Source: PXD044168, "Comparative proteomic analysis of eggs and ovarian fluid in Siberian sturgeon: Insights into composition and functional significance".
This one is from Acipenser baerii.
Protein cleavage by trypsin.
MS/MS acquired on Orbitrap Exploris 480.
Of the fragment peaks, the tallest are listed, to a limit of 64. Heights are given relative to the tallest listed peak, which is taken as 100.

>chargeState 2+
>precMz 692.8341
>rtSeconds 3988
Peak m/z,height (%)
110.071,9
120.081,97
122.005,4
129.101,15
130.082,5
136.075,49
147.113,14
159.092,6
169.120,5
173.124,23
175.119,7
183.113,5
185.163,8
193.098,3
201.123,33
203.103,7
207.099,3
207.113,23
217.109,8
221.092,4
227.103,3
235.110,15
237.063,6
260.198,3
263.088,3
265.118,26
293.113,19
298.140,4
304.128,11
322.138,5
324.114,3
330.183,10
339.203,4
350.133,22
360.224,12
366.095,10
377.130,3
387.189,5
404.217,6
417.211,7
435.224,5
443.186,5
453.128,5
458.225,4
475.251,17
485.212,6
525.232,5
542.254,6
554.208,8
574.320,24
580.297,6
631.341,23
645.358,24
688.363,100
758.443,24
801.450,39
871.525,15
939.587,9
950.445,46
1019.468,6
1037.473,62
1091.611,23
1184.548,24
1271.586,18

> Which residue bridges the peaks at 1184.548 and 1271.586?
The difference is 87.038, which corresponds to serine (S), residue mass 87.032.

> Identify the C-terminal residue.
Lysine [K].

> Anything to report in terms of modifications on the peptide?
Yes. On the peptide: methylthio (MMTS) blocking on C5.

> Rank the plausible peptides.
1. LSFSC[+45.9877]LGGVDNVK: almost certain

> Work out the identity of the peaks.
120.081: imm. F
129.101: y1-H2O
147.113: y1
183.113: b2-H2O
201.123: b2
207.113: internal SF-CO
235.110: internal SF
263.088: internal C[+45.9877]L
304.128: internal SFS-H2O
322.138: internal SFS
330.183: b3-H2O
360.224: y3
377.130: internal C[+45.9877]LGG
417.211: b4-H2O
435.224: b4
458.225: y4-NH3
475.251: y4
574.320: y5
631.341: y6
688.363: y7
801.450: y8
950.445: y9
1019.468: y10-H2O
1037.473: y10
1184.548: y11
1271.586: y12
Looks chimeric with: YEGYLLAGLQEK, charge 2, m/z 692.36; its peaks: b2 293.113, b3 350.133, y3 404.217, y6 645.358, y7 758.443, y8 871.525, y10 1091.611